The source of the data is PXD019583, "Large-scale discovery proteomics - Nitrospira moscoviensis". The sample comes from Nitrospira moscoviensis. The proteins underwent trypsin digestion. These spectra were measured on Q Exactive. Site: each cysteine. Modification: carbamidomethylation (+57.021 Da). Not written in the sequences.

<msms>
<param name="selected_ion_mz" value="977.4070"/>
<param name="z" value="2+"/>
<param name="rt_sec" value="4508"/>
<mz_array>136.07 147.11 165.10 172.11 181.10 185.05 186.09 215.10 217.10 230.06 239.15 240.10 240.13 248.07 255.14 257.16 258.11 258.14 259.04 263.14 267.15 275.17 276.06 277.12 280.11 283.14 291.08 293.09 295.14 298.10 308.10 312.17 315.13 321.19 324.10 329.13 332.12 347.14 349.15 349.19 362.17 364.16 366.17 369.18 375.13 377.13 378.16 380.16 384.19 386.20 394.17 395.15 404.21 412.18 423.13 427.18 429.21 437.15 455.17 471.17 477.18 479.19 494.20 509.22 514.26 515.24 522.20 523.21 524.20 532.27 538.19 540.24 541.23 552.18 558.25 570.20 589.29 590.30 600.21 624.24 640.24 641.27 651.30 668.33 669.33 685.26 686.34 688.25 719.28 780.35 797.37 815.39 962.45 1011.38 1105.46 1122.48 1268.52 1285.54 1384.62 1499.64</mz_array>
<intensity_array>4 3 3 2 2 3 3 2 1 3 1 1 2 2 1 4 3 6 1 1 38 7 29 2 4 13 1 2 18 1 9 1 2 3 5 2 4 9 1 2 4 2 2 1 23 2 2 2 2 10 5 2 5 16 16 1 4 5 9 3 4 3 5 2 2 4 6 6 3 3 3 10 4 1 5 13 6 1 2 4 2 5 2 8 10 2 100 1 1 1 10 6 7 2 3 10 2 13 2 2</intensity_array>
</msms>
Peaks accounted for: 136.07 imm. Y | 147.11 y1 | 186.09 int. GQ | 215.10 int. DV | 240.10 int. QE-H2O | 248.07 int. CD-CO | 257.16 y2-H2O | 258.11 int. QE | 258.14 y2-NH3 | 263.14 int. VY | 267.15 a2 | 275.17 y2 | 276.06 int. CD | 277.12 int. FE | 280.11 int. FC-CO | 283.14 int. PGQ | 295.14 b2 | 308.10 int. FC | 315.13 int. GQE | 324.10 int. YC | 375.13 int. CDV | 378.16 int. DVY | 386.20 y3-H2O | 404.21 y3 | 412.18 int. EPGQ | 423.13 int. FCD | 427.18 a3 | 437.15 int. CFE | 455.17 b3 | 471.17 int. YCF | 514.26 y4-H2O | 515.24 y4-NH3 | 522.20 int. FCDV | 532.27 y4 | 538.19 int. CDVY | 540.24 int. PGQEQ | 552.18 b4-H2O | 570.20 b4 | 589.29 y5 | 600.21 int. YCFE | 668.33 y6-H2O | 686.34 y6 | 797.37 y7-H2O | 815.39 y7 | 962.45 y8 | 1105.46 y9-NH3 | 1122.48 y9 | 1268.52 y10-NH3 | 1285.54 y10 | 1384.62 y11 | 1499.64 y12
Candidate: FFCDVYCFEPGQEQK
Chance of being right: 99%
Error: -4.0 ppm
Share of listed intensity explained: 77%
Bonds covered: 13 of 14
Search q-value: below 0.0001
From protein: Cupin type-2 domain-containing protein (NITMOv2_3236, A0A0K2GFA1)
Position in protein: 28-42
Precursor neutral mass: 1952.799 Da